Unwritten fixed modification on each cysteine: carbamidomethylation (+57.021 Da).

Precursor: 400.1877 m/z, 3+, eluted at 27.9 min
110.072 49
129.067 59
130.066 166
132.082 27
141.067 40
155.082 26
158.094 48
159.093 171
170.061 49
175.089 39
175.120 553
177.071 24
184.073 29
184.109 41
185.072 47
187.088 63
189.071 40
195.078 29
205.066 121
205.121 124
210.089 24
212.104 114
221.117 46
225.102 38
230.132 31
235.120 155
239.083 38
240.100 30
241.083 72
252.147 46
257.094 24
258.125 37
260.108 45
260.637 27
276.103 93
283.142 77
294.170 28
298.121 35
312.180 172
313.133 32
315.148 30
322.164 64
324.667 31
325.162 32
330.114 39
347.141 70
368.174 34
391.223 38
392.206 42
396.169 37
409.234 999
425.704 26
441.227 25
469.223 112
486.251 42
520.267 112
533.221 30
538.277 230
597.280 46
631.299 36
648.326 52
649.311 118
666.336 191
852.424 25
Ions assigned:
mz,ion
175.120,y1
312.180,y2
409.234,y3
205.121,y3²⁺
538.277,y4
666.336,y5
852.424,y6
205.066,b2
276.103,b3
347.141,b4
533.221,b5
158.094,y1-NH3
294.170,y2-H2O
391.223,y3-H2O
392.206,y3-NH3
520.267,y4-H2O
260.637,y4-H2O²⁺
648.326,y5-H2O
649.311,y5-NH3
324.667,y5-H2O²⁺
325.162,y5-NH3²⁺
141.067,b2-CH4SO
212.104,b3-CH4SO
283.142,b4-CH4SO
469.223,b5-CH4SO
597.280,b6-CH4SO
177.071,a2
129.067,internal GA
230.132,internal AW-CO
235.120,internal PH
258.125,internal AW
315.148,internal WQ
110.072,imm. H
159.093,imm. W
Plausible peptides:
* M[+15.9949]GAAWQEPHR | 99%
Share of listed intensity explained: 76%
Backbone bonds with an ion: 8 of 9
Protein's organism: Homo sapiens
Observed mass: 1197.541 Da
Order taken from the database: M1-G2

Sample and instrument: The sample was prepared from Homo sapiens. The proteins were cleaved with trypsin. Acquired with HCD fragmentation.